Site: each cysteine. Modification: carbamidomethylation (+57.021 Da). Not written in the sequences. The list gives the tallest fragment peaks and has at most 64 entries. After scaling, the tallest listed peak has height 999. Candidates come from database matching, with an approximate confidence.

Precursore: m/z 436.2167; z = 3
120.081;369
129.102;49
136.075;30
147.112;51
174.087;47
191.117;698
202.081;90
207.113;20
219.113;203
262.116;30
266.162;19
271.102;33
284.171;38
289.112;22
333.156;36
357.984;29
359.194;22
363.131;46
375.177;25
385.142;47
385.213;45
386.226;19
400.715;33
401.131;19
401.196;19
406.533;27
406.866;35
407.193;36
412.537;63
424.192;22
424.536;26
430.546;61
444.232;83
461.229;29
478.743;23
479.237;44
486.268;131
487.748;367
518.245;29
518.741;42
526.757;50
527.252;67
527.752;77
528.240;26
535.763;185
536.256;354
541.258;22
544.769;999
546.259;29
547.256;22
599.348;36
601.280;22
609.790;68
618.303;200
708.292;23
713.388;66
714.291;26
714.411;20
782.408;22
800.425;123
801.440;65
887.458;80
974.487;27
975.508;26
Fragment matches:
  147.112 y1
  284.171 y2
  486.268 y4
  599.348 y5
  713.388 y6
  800.425 y7
  400.715 y7++
  887.458 y8
  444.232 y8++
  974.487 y9
  487.748 y9++
  544.769 y10++
  618.303 y11++
  412.537 y11+++
  219.113 b2
  333.156 b3
  708.292 b7
  129.102 y1-H2O
  266.162 y2-H2O
  782.408 y7-H2O
  478.743 y9-H2O++
  479.237 y9-NH3++
  535.763 y10-H2O++
  536.256 y10-NH3++
  609.790 y11-NH3++
  191.117 a2
  430.546 precursor-NH3+++
  174.087 int. NS-CO
  202.081 int. NS
  262.116 int. FN
  271.102 int. NSS-H2O
  289.112 int. NSS
  120.081 immonium F
Peptide candidates:
- AFNSSSNLTTHK (near certain)
Modifications: none; Molecular formula: C55H87N17O20; Calculated monoisotopic mass: 1305.6313 Da; Backbone bonds with an ion: 10 of 11

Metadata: Sample details: run type: standard. Fragmented by HCD. The sample consists of synthetic peptides.